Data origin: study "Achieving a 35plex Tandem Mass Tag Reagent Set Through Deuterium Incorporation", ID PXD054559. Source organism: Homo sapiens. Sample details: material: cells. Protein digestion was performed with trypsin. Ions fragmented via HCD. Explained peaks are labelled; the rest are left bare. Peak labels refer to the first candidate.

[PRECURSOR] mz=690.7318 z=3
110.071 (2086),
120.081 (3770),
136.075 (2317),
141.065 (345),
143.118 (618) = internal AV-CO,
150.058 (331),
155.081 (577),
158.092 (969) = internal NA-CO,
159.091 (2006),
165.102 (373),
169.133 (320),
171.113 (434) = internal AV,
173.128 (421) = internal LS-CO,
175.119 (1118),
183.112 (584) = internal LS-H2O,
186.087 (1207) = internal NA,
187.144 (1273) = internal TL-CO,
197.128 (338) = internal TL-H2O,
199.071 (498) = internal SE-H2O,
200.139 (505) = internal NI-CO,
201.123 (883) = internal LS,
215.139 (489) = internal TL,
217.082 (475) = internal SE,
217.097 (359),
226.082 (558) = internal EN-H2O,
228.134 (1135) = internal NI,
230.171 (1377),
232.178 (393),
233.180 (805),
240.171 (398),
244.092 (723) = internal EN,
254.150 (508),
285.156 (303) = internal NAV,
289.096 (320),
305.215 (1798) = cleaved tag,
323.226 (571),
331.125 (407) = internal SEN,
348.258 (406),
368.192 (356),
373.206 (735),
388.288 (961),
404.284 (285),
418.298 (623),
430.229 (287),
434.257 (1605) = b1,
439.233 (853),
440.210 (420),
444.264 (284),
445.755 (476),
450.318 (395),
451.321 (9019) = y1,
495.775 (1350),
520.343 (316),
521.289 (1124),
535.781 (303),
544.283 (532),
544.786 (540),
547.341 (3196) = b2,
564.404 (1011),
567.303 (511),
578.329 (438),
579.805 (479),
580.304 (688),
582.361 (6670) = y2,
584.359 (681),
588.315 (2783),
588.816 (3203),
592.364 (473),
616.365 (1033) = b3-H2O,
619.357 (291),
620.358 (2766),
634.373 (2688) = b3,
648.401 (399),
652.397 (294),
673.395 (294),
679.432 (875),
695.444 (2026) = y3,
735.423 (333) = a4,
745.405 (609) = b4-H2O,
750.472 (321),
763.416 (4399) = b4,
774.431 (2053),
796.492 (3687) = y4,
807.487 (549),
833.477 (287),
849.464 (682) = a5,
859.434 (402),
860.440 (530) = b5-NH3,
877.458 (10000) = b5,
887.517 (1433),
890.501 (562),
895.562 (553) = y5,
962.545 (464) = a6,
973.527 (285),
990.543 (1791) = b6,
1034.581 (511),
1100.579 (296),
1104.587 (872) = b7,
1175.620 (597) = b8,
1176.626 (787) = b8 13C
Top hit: [+304.2071]-ELSENINAVTLMK[+304.2071] [0.99]
Modifications: a TMTpro tag on the N-terminus and a TMTpro tag on K13
Formula: C78[13C]14H158N18[15N]4O28S
Calculated monoisotopic mass: 2069.1688 Da
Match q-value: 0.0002
Protein's organism: Homo sapiens
Measured neutral mass: 2069.174 Da